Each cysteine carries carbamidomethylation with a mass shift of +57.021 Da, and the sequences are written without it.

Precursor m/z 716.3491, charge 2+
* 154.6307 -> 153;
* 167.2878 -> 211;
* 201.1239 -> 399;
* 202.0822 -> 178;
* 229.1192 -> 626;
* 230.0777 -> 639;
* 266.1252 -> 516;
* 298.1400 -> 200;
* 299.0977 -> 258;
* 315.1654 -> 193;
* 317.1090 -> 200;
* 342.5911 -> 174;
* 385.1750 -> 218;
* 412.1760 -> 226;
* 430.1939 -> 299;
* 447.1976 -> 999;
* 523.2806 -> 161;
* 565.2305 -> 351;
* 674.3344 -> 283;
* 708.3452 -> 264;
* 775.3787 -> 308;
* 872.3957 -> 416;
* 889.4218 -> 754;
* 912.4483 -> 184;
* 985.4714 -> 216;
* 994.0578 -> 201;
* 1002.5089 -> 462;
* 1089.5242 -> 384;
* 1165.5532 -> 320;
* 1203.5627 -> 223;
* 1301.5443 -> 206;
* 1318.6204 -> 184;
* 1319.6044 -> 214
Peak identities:
201.1239  a2
202.0822  NS internal
229.1192  b2
230.0777  DN internal
266.1252  HQ internal
299.0977  DNS-H2O internal
315.1654  a3
317.1090  DNS internal
412.1760  b4-H2O
430.1939  b4
447.1976  y3
674.3344  y5
775.3787  y6
872.3957  b8
889.4218  y7
985.4714  y8-NH3
1002.5089  y8
1089.5242  y9
1203.5627  y10
1318.6204  y11
Best candidate: IDNSLNTNIHQY, secure
Error: +3.2 ppm | Intensity explained: 73% | Backbone bonds with an ion: 9 of 11 | Neutral mass: 1430.684 Da | Order taken from the database: H10-Y12

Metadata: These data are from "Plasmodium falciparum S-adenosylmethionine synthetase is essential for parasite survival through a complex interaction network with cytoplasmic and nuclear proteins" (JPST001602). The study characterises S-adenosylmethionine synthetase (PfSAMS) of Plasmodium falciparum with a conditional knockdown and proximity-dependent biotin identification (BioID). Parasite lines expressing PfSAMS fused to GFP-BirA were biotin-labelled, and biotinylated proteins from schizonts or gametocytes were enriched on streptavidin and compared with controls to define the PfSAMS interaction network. Recorded for this sample: organism: Plasmodium falciparum; strain: NF54; extract: streptavidin pull-down of biotinylated proteins; method: nanoLC-MS/MS Orbitrap Exploris 480 DDA positive mode. The enzyme used for digestion was trypsin. These are HCD spectra.